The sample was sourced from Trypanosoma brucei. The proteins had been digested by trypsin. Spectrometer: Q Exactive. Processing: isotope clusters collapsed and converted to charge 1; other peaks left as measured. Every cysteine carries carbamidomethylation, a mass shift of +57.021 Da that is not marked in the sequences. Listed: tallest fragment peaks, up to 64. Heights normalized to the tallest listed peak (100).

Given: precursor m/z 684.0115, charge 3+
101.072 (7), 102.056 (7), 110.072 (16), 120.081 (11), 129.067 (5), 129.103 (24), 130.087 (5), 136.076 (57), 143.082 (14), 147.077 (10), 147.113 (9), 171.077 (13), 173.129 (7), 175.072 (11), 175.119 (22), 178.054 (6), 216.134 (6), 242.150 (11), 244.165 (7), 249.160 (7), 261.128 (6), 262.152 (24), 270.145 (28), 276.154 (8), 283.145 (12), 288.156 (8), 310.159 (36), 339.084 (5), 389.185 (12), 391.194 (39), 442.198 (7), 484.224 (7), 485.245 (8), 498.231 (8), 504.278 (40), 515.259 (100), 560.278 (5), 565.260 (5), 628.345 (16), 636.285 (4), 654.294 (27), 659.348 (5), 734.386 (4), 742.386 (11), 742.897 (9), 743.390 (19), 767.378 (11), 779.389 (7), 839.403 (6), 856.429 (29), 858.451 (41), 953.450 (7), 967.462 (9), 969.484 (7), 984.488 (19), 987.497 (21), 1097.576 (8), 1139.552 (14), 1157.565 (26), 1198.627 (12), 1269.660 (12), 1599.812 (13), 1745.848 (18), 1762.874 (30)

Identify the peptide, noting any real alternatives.
1. SSIYDSKATLQNNLPNER, almost certain

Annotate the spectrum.
175.119  y1
515.259  y4
628.345  y5
742.386  y6
856.429  y7
984.488  y8
1097.576  y9
1198.627  y10
1269.660  y11
742.897  y13(2+)
1599.812  y14
1762.874  y15
175.072  b2
288.156  b3
391.194  b7(2+)
498.231  y4-17
839.403  y7-17
967.462  y8-17
734.386  y13-17(2+)
1745.848  y15-17
270.145  b3-18
147.077  a2
216.134  int SK
242.150  int LQ
101.072  immonium Q
102.056  immonium E
136.076  immonium Y

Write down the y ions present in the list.
y1, y4, y5, y6, y7, y8, y9, y10, y11, y13, y14 and y15.

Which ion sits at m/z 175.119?
That peak, m/z 175.119, is y1: the last residue (R), charge 1+.

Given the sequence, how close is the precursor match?
The m/z calculates to 684.0115, so the error is 0.0 ppm.